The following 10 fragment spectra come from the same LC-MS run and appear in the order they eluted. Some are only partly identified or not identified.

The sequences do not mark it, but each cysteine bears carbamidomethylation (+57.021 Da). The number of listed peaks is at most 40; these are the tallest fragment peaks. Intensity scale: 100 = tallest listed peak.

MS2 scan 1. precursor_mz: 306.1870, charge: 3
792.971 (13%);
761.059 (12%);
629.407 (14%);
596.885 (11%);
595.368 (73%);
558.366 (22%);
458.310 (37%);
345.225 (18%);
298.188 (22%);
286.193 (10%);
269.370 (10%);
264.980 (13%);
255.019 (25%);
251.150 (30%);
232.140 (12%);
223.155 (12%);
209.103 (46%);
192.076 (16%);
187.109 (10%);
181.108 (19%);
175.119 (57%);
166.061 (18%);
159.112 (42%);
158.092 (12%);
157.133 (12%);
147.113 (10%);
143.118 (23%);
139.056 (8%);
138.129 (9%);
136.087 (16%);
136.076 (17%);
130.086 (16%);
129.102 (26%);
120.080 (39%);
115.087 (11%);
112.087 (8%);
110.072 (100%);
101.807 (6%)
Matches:
  IAHHLIGR - 99%
Annotated peaks: 110.072: immonium H, 112.087: immonium R-NH3, 157.133: a2, 158.092: y1-NH3, 175.119: y1, 181.108: internal AH-CO, 209.103: internal AH, 223.155: internal HL-CO, 232.140: y2, 251.150: internal HL, 298.188: y5^2, 345.225: y3, 458.310: y4, 595.368: y5

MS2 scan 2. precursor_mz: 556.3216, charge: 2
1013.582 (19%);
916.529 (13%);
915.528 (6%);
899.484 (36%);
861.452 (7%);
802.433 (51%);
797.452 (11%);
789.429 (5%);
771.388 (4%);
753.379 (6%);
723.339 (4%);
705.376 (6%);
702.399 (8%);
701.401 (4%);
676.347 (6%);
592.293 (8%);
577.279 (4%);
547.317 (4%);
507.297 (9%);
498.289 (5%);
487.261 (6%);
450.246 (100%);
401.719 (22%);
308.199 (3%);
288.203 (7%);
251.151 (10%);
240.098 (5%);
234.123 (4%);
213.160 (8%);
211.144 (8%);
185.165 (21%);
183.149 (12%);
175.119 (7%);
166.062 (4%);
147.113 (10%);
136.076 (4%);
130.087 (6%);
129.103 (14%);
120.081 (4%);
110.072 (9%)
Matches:
  VLPPLSQTEK - 99%
Annotated peaks: 129.103: y1-H2O, 130.087: y1-NH3, 147.113: y1, 183.149: internal LP-CO, 185.165: a2, 211.144: internal LP, 213.160: b2, 308.199: internal LPP, 401.719: y7^2, 450.246: y8^2, 547.317: precursor-H2O^2, 592.293: y5, 705.376: y6, 802.433: y7, 899.484: y8

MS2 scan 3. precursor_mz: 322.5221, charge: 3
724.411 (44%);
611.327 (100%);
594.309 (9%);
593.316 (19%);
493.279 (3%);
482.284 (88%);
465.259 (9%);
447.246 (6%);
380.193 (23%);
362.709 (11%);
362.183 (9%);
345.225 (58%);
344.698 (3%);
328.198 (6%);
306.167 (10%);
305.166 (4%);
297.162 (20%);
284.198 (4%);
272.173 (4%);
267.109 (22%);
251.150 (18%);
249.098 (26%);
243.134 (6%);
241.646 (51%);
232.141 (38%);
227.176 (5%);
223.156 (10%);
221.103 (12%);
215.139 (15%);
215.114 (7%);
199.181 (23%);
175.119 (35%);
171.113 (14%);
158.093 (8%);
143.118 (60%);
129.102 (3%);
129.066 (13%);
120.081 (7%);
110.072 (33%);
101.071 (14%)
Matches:
  AGLIEHLGR - 99%
Annotated peaks: 101.071: a2, 110.072: immonium H, 129.066: b2, 143.118: internal GL-CO, 158.093: y1-NH3, 171.113: internal GL, 175.119: y1, 199.181: internal LI-CO, 215.114: y2-NH3, 215.139: internal IE-CO, 223.156: internal HL-CO, 227.176: internal LI, 232.141: y2, 241.646: y4^2, 243.134: internal IE, 249.098: internal EH-H2O, 251.150: internal HL, 267.109: internal EH, 284.198: internal GLI, 297.162: y5-H2O^2, 306.167: y5^2, 328.198: y3-NH3, 345.225: y3, 362.183: internal IEH-H2O, 362.709: y6^2, 380.193: internal IEH, 465.259: y4-NH3, 482.284: y4, 493.279: internal LIEH, 593.316: y5-H2O, 611.327: y5, 724.411: y6

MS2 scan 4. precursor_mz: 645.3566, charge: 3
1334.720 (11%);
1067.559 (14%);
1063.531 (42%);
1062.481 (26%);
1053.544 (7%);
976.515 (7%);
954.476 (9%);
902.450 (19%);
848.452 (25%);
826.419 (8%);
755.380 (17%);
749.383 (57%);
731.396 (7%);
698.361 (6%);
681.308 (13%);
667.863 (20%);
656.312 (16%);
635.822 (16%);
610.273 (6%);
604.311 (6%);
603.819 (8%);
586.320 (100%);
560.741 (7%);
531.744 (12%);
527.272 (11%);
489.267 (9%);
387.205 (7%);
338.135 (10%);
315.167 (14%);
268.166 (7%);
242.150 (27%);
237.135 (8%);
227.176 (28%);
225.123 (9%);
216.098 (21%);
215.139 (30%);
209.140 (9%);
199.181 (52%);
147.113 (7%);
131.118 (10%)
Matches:
  IQVTGTPAVLQQTANQHK - 90%
Annotated peaks: 147.113: y1, 225.123: b2-NH3, 242.150: b2, 667.863: y12^2, 698.361: y6, 826.419: y7, 954.476: y8, 1067.559: y9, 1334.720: y12
Another precursor seems to contribute: LICFVESAGHR (2+, m/z 644.83): 227.176: b2, 387.205: b3, 527.272: y5, 656.312: y6, 755.380: y7, 902.450: y8, 1062.481: y9

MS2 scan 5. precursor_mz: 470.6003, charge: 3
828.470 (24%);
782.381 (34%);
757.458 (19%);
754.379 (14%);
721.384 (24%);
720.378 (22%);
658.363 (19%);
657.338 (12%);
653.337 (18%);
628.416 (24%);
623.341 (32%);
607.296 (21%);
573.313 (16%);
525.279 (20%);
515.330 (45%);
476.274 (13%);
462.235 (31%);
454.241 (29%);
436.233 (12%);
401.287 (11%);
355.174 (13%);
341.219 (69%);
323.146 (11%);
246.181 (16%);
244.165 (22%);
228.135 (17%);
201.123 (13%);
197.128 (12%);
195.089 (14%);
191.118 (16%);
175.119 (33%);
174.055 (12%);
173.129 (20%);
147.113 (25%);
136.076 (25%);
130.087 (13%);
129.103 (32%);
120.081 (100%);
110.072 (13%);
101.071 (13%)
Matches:
  ARPEAQEINILR - 99%
Annotated peaks: 101.071: immonium Q, 175.119: y1, 401.287: y3, 436.233: b4-H2O, 454.241: b4, 515.330: y4, 525.279: b5, 628.416: y5, 653.337: b6, 757.458: y6, 782.381: b7
Another precursor seems to contribute: NHALNGFNAMPPK (3+, m/z 470.90): 147.113: y1, 244.165: y2, 323.146: b3, 341.219: y3, 607.296: b6, 657.338: y6

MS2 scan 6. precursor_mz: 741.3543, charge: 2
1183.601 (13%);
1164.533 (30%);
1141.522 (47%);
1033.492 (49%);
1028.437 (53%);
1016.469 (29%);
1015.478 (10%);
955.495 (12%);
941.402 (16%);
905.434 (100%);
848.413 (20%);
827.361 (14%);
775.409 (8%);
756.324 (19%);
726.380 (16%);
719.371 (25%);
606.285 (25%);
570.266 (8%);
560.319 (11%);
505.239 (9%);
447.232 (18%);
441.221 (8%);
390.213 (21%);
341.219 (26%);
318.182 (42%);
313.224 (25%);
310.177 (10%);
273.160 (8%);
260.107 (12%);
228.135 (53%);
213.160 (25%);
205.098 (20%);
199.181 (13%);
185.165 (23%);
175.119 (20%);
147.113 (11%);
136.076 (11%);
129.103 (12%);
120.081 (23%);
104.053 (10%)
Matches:
  FGLMQGEITDNTR - 99%
Annotated peaks: 104.053: immonium M, 120.081: immonium F, 175.119: y1, 205.098: b2, 260.107: internal MQ, 318.182: b3, 390.213: y3, 505.239: y4, 606.285: y5, 719.371: y6, 848.413: y7, 905.434: y8, 1015.478: y9-H2O, 1016.469: y9-NH3, 1033.492: y9, 1164.533: y10
Another precursor seems to contribute: GGLILSNAGEEMYK (2+, m/z 741.37): 147.113: y1, 228.135: b3, 310.177: y2, 341.219: b4, 441.221: y3, 756.324: y6, 827.361: y7, 941.402: y8, 1028.437: y9, 1141.522: y10

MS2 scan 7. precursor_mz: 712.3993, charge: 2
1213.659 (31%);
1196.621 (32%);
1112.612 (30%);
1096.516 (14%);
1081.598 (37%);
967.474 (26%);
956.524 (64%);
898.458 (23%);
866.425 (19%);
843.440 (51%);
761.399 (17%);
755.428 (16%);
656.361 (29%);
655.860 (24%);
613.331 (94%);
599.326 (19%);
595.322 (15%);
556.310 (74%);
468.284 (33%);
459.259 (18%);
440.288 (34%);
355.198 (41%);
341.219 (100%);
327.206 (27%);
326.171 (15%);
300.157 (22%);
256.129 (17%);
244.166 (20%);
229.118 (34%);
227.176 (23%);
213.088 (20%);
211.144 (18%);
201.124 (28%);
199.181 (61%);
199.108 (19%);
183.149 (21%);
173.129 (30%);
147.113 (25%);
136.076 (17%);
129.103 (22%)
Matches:
  IPTGVLMVGPPGTGK - 99%
Annotated peaks: 129.103: y1-H2O, 147.113: y1, 183.149: a2, 199.108: internal PT, 211.144: b2, 256.129: internal PTG, 355.198: internal PTGV, 440.288: a5, 459.259: y5, 468.284: b5, 556.310: y6, 595.322: y7-H2O, 599.326: internal PTGVLM, 613.331: y7, 655.860: y14^2, 656.361: y14^2 13C, 843.440: y9, 956.524: y10, 1112.612: y12, 1213.659: y13

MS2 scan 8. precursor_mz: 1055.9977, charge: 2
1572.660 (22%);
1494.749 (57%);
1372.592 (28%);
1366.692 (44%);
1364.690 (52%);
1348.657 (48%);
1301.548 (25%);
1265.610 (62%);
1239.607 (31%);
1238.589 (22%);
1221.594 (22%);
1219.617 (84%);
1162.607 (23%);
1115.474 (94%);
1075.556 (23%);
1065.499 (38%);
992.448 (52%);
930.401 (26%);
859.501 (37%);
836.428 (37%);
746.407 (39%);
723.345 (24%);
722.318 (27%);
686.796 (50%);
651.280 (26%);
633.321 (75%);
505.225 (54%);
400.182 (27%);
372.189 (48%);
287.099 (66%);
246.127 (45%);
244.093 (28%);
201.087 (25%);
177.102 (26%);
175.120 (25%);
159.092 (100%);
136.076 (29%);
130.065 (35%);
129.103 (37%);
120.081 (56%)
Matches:
  GFEADQVVSINDLGQFESR - 90%
Annotated peaks: 120.081: immonium F, 175.120: y1, 177.102: a2, 400.182: internal NDLG, 633.321: y11^2, 723.345: y6, 836.428: y7, 1065.499: y9, 1265.610: y11, 1364.690: y12
Another precursor seems to contribute: NGNIYTHEGQWAAEVGAFGSTDLLKDQDK (3+, m/z 1055.50): 505.225: y4, 746.407: y6, 1162.607: y10, 1219.617: y11, 1366.692: y12, 1494.749: y14

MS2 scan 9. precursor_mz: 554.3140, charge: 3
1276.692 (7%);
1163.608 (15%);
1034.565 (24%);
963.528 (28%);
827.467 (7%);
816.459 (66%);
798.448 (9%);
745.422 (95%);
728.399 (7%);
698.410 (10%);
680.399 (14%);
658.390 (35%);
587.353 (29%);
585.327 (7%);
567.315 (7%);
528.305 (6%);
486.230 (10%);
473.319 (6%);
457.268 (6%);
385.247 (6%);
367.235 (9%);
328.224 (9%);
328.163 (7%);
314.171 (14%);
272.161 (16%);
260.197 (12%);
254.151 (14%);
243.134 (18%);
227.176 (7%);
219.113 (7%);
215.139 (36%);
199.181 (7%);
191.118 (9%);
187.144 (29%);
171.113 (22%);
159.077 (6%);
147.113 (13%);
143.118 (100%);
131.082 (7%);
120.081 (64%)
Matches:
  GITLLEAFASANNVLK - 99%
Annotated peaks: 120.081: immonium F, 131.082: internal AS-CO, 143.118: a2, 147.113: y1, 159.077: internal AS, 171.113: b2, 187.144: internal IT-CO, 191.118: internal AF-CO, 199.181: internal LL-CO, 215.139: internal IT, 219.113: internal AF, 227.176: internal LL, 243.134: internal LE, 254.151: b3-H2O, 260.197: y2, 272.161: b3, 314.171: internal LEA, 328.163: internal NNV, 328.224: internal ITL, 367.235: b4-H2O, 385.247: b4, 457.268: internal TLLE, 587.353: y5, 658.390: y6, 680.399: b7-H2O, 698.410: b7, 728.399: y7-NH3, 745.422: y7, 798.448: y8-H2O, 816.459: y8, 827.467: b8-H2O, 963.528: y9, 1034.565: y10, 1163.608: y11, 1276.692: y12

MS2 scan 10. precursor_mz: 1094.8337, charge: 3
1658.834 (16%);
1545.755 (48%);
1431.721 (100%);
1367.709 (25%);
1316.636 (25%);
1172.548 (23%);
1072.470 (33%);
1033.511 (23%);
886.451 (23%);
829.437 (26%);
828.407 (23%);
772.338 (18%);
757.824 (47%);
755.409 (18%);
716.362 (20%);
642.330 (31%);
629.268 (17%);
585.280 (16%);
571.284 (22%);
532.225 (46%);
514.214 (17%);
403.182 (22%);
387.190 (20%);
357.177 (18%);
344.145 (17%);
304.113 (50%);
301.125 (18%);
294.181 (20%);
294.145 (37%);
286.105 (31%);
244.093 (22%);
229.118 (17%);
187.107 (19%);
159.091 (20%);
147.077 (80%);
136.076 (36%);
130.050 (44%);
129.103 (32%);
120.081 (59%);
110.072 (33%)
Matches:
  SSNHFGAAAHYNAADIVTFHVGYENNSNFK - 60%
Annotated peaks: 110.072: immonium H, 120.081: immonium F, 129.103: y1-H2O, 136.076: immonium Y, 147.077: a2, 294.181: y2, 629.268: b12^2, 757.824: b15^2, 772.338: b8, 1072.470: y9
Another precursor seems to contribute: STDVEINPWVFM[Oxidation]IAGGYKF (2+, m/z 1095.53): 304.113: b3, 403.182: b4, 532.225: b5, 571.284: y5, 755.409: y7, 1431.721: y12, 1545.755: y13, 1658.834: y14

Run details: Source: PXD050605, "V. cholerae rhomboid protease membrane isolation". The biological material was derived from Vibrio cholerae O1 biovar El Tor str. N16961. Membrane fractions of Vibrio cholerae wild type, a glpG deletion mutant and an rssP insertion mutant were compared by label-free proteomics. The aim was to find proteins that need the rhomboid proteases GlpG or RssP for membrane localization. Cells lysed by French Press, membranes pelleted by ultracentrifugation, SDS-PAGE gel cut into 10 bands, in-gel trypsin digestion, nanoLC-MS/MS on Orbitrap Fusion Lumos, data-dependent acquisition. Sample details: strain: N16961; material: membrane fraction; fraction: gel band 10. Digestion of the proteins employed trypsin. Tandem mass spectra were obtained on Orbitrap Fusion Lumos.